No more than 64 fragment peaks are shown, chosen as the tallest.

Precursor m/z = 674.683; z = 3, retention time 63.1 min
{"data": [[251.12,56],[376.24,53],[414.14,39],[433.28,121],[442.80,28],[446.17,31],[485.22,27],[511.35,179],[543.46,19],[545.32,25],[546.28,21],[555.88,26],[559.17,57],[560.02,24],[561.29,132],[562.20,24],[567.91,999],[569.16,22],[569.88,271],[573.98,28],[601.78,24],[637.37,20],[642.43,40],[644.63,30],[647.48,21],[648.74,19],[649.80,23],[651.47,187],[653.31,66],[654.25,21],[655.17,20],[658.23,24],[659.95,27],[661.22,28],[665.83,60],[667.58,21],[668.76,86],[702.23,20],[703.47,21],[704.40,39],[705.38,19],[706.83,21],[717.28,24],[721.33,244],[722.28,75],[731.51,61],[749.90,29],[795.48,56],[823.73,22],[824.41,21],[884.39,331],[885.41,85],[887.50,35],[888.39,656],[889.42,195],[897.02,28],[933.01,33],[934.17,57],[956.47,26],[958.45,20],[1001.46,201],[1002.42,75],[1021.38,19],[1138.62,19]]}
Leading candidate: [+229.1629]-SEVEVDIHYC[+57.0215]QGK[+229.1629]
Probability correct: 99%
Matched intensity: 75%
Backbone bonds with an ion: 9 of 12
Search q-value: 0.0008
Protein match: von Willebrand factor (VWF, P04275)
Residues: 2741-2753
Residues whose order the peaks leave open: S1-E2, E4-D6
Fragment annotation: y1 = 376.24; y2 = 433.28; b2 = 446.17; y6++ = 511.35; b3 = 545.32; y3 = 561.29; y3 13C = 562.20; y7++ = 567.91; b8++ = 569.88; b9++ = 651.47; precursor-H2O+++ = 668.76; y4 = 721.33; b11++ = 795.48; y5 = 884.39; y5 13C = 885.41; b6 = 888.39; b6 13C = 889.42; b7 = 1001.46; b7 13C = 1002.42; y6 = 1021.38; b8 = 1138.62

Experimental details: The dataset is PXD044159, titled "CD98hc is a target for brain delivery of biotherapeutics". Source organism: Homo sapiens. The digest was prepared with trypsin. Spectra from Orbitrap Fusion, fragmentation method CID. Fragment masses are of low resolution, good to about 0.5 m/z.